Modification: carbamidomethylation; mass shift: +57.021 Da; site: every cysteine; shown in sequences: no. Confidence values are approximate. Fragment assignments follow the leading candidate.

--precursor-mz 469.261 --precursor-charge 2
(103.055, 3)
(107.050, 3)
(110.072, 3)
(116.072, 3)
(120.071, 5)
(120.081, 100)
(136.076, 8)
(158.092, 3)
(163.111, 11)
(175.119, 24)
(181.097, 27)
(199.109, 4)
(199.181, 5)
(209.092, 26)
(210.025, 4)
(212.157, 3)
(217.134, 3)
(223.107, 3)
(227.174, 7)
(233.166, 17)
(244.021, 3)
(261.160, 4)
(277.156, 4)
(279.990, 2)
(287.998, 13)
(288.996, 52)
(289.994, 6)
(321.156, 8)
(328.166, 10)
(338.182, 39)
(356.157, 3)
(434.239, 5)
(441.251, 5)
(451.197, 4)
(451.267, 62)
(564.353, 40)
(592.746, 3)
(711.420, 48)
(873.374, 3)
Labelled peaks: 120.08 [immonium F] | 136.08 [immonium Y] | 158.09 [y_1-NH3] | 175.12 [y_1] | 199.11 [a_2] | 199.18 [int LL-CO] | 209.09 [b_2-H2O] | 227.17 [int LL] | 233.17 [int FL-CO] | 261.16 [int FL] | 277.16 [int LY] | 321.16 [y_2-NH3] | 338.18 [y_2] | 356.16 [b_3-H2O] | 434.24 [y_3-NH3] | 451.27 [y_3] | 564.35 [y_4] | 711.42 [y_5]
Likeliest peptide: EPFLLYR [99%]
Calculated mass: 936.5069 Da; Cleavages seen: 5 of 6; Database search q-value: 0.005; From protein: mRNA-decapping enzyme 1A (DCP1A, Q9NPI6); Organism: Homo sapiens; Measured neutral mass: 936.507 Da

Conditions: The protease here was trypsin. The instrument in this experiment was Q Exactive; ions were fragmented by HCD.